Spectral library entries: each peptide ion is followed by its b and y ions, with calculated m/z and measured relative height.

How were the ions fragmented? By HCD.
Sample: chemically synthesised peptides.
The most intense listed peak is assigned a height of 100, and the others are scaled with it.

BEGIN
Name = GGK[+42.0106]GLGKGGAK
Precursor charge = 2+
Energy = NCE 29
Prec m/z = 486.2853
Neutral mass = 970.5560
M/Z	int	assignment
115.05	4.0	b(2)
147.11	22.0	y(1)
218.15	2.0	y(2)
228.13	6.0	b(5)(2+)
275.17	1.0	y(3)
285.16	53.0	b(3)
332.19	18.0	y(4)
342.18	18.0	b(4)
429.26	51.0	y(9)(2+)
455.26	6.0	b(5)
457.77	16.0	y(10)(2+)
460.29	5.0	y(5)
512.28	3.0	b(6)
517.31	48.0	y(6)
630.39	17.0	y(7)
687.41	100.0	y(8)
754.42	2.0	b(9)
825.46	10.0	b(10)
857.52	2.0	y(9)
END

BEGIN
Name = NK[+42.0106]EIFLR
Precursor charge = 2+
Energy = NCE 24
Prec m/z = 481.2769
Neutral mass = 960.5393
M/Z	int	assignment
175.12	11.0	y(1)
285.16	54.0	b(2)
288.20	10.0	y(2)
414.20	17.0	b(3)
424.26	21.0	y(6)(2+)
435.27	30.0	y(3)
527.28	6.0	b(4)
548.36	36.0	y(4)
674.35	1.0	b(5)
677.40	100.0	y(5)
847.50	4.0	y(6)
END

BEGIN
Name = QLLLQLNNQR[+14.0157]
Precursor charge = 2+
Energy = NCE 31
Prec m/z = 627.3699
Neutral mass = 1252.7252
M/Z	int	assignment
189.13	14.0	y(1)
242.15	51.0	b(2)
317.19	5.0	y(2)
355.23	53.0	b(3)
393.71	4.0	y(6)(2+)
431.24	9.0	y(3)
468.32	8.0	b(4)
506.80	1.0	y(8)(2+)
545.28	43.0	y(4)
596.38	2.0	b(5)
658.36	77.0	y(5)
786.42	100.0	y(6)
899.51	84.0	y(7)
1012.59	78.0	y(8)
1125.67	4.0	y(9)
END

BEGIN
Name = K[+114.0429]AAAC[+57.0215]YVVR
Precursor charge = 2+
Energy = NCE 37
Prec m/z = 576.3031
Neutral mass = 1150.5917
M/Z	int	assignment
175.12	16.0	y(1)
274.19	5.0	y(2)
314.18	6.0	b(2)
373.26	5.0	y(3)
385.22	7.0	b(3)
456.26	1.0	b(4)
536.32	8.0	y(4)
696.35	18.0	y(5)
767.39	34.0	y(6)
838.42	100.0	y(7)
909.46	64.0	y(8)
END

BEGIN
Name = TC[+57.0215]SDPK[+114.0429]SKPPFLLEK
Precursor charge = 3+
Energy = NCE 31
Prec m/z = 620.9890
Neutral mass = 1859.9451
M/Z	int	assignment
147.11	8.0	y(1)
262.09	21.0	b(2)
276.16	5.0	y(2)
349.12	1.0	b(3)
389.24	4.0	y(3)
422.25	9.0	y(7)(2+)
464.14	4.0	b(4)
502.32	2.0	y(4)
650.88	3.0	y(10)(2+)
699.41	100.0	y(11)(2+)
736.86	1.0	b(12)(2+)
746.44	4.0	y(6)
756.92	11.0	y(12)(2+)
800.44	54.0	y(13)(2+)
843.50	27.0	y(7)
880.46	11.0	y(14)(2+)
971.59	3.0	y(8)
1058.62	8.0	y(9)
END

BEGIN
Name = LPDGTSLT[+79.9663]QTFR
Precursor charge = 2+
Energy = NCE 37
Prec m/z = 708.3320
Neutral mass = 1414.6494
M/Z	int	assignment
175.12	89.0	y(1)
211.14	31.0	b(2)
322.19	51.0	y(2)
326.17	40.0	b(3)
423.24	44.0	y(3)
551.29	100.0	y(4)
651.79	24.0	y(11)(2+)
845.39	26.0	y(6)
932.42	34.0	y(7)
1090.49	54.0	y(9)
END

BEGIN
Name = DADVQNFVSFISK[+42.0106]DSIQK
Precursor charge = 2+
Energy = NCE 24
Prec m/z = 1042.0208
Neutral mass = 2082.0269
M/Z	int	assignment
147.11	5.0	y(1)
187.07	2.0	b(2)
275.17	10.0	y(2)
302.10	38.0	b(3)
388.26	3.0	y(3)
401.17	22.0	b(4)
475.29	14.0	y(4)
529.23	11.0	b(5)
590.31	17.0	y(5)
643.27	11.0	b(6)
760.42	12.0	y(6)
790.34	32.0	b(7)
841.94	7.0	y(14)(2+)
847.45	66.0	y(7)
889.41	19.0	b(8)
960.54	23.0	y(8)
976.44	6.0	b(9)
1107.60	25.0	y(9)
1123.51	3.0	b(10)
1194.64	100.0	y(10)
1236.59	8.0	b(11)
1293.70	49.0	y(11)
1440.77	19.0	y(12)
1554.82	24.0	y(13)
1682.87	9.0	y(14)
END

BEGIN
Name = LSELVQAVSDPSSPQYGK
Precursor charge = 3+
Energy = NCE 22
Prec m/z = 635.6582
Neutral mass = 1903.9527
M/Z	int	assignment
147.11	50.0	y(1)
201.12	68.8	b(2)
330.17	37.5	b(3)
432.22	93.8	y(8)(2+)
443.25	56.2	b(4)
489.73	31.2	y(9)(2+)
533.25	37.5	y(10)(2+)
542.32	56.2	b(5)
582.78	12.5	y(11)(2+)
592.31	31.2	y(5)
618.30	62.5	y(12)(2+)
670.38	37.5	b(6)
682.33	93.8	y(13)(2+)
731.86	56.2	y(14)(2+)
741.41	100.0	b(7)
788.40	43.8	y(15)(2+)
840.48	31.2	b(8)
852.93	56.2	y(16)(2+)
863.43	87.5	y(8)
896.44	25.0	y(17)(2+)
1042.54	31.2	b(10)
1065.48	43.8	y(10)
END

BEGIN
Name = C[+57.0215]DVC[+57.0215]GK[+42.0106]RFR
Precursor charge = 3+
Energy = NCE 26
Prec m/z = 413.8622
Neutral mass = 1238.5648
M/Z	int	assignment
175.12	4.0	y(1)
276.06	12.0	b(2)
322.19	4.0	y(2)
324.70	1.0	y(4)(2+)
353.21	37.0	y(5)(2+)
375.13	4.0	b(3)
433.23	87.0	y(6)(2+)
482.76	100.0	y(7)(2+)
540.27	95.0	y(8)(2+)
END

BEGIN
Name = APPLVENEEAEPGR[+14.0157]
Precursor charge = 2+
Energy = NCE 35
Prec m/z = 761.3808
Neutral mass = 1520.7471
M/Z	int	assignment
169.10	37.0	b(2)
189.13	8.0	y(1)
266.15	20.0	b(3)
343.21	47.0	y(3)
379.23	12.0	b(4)
472.25	5.0	y(4)
478.30	10.0	b(5)
543.29	17.0	y(5)
607.34	2.0	b(6)
672.33	17.0	y(6)
677.34	9.0	y(12)(2+)
725.86	70.0	y(13)(2+)
801.37	13.0	y(7)
915.42	28.0	y(8)
1044.46	53.0	y(9)
1143.53	36.0	y(10)
1256.61	15.0	y(11)
1353.66	100.0	y(12)
END

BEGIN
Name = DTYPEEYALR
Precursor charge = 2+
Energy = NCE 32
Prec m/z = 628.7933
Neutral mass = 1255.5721
M/Z	int	assignment
175.12	6.0	y(1)
217.08	9.0	b(2)
288.20	2.0	y(2)
359.24	4.0	y(3)
439.22	46.0	y(7)(2+)
520.76	7.0	y(8)(2+)
522.30	11.0	y(4)
651.35	19.0	y(5)
780.39	20.0	y(6)
877.44	100.0	y(7)
1040.50	8.0	y(8)
END

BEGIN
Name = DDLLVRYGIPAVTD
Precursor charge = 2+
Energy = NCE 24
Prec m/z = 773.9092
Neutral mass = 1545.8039
M/Z	int	assignment
134.04	1.0	y(1)
231.06	1.0	b(2)
235.09	50.0	y(2)
334.16	8.0	y(3)
344.15	11.0	b(3)
457.23	7.0	b(4)
502.25	100.0	y(5)
523.29	4.0	b(9)(2+)
556.30	3.0	b(5)
571.81	8.0	b(10)(2+)
607.33	14.0	b(11)(2+)
615.33	4.0	y(6)
656.87	14.0	b(12)(2+)
707.39	13.0	b(13)(2+)
712.40	6.0	b(6)
835.42	2.0	y(8)
875.46	3.0	b(7)
932.48	5.0	b(8)
991.52	7.0	y(9)
1045.57	96.0	b(9)
1090.59	5.0	y(10)
1203.67	2.0	y(11)
1213.66	18.0	b(11)
1312.73	28.0	b(12)
END

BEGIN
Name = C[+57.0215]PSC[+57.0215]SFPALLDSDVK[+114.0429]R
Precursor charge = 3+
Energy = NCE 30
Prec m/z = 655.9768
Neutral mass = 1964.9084
M/Z	int	assignment
175.12	11.0	y(1)
345.12	4.0	b(3)
417.26	9.0	y(2)
473.75	7.0	y(7)(2+)
516.33	20.0	y(3)
530.29	4.0	y(8)(2+)
592.19	8.0	b(5)
614.34	6.0	y(10)(2+)
631.35	22.0	y(4)
718.38	45.0	y(5)
731.39	6.0	y(12)(2+)
739.25	39.0	b(6)
833.41	100.0	y(6)
907.34	67.0	b(8)
946.50	55.0	y(7)
1020.43	22.0	b(9)
1059.58	14.0	y(8)
1130.62	11.0	y(9)
1227.67	5.0	y(10)
END